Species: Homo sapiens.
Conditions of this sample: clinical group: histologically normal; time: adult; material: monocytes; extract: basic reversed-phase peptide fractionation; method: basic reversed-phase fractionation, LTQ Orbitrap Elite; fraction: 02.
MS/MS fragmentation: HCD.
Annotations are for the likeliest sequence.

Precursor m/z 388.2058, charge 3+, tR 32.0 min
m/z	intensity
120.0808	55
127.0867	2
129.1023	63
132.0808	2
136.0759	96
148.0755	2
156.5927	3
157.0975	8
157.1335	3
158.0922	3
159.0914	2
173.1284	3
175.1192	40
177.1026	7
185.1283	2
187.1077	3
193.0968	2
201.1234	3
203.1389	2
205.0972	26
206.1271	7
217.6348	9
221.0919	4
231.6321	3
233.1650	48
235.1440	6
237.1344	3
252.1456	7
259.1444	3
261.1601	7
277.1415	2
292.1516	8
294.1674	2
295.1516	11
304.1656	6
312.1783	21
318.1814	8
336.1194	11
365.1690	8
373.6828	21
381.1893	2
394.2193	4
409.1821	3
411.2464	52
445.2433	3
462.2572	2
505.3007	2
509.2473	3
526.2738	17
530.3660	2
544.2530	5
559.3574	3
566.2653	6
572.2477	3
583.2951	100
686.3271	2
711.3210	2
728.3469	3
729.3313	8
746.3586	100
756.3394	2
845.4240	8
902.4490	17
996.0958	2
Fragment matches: 175.1192 is y1 +R, 312.1783 is y2 +H, 156.5927 is y2++, 411.2464 is y3 +V, 206.1271 is y3++, 526.2738 is y4 +D, 583.2951 is y5 +G, 292.1516 is y5++, 746.3586 is y6 +Y, 373.6828 is y6++, 845.4240 is y7 +V, 902.4490 is y8 +G, 261.1601 is b2 +LF, 318.1814 is b3 +G, 158.0922 is y1-NH3, 294.1674 is y2-H2O, 295.1516 is y2-NH3, 394.2193 is y3-NH3, 509.2473 is y4-NH3, 566.2653 is y5-NH3, 728.3469 is y6-H2O, 729.3313 is y6-NH3, 365.1690 is y6-NH3++, 233.1650 is a2, 129.1023 is GV-CO internal, 157.0975 is GV internal, 177.1026 is FG-CO internal, 193.0968 is YG-CO internal, 205.0972 is FG internal, 221.0919 is YG internal, 237.1344 is VH internal, 304.1656 is FGV internal, 336.1194 is YGD internal, 409.1821 is GDVH internal, 120.0808 is immonium F, 136.0759 is immonium Y
Proposed peptide: LFGVYGDVHR 99%
Modified residues: none
Error: +2.1 ppm
From protein: Polypyrimidine tract-binding protein 3 (PTBP3, O95758)
Precursor neutral mass: 1161.596 Da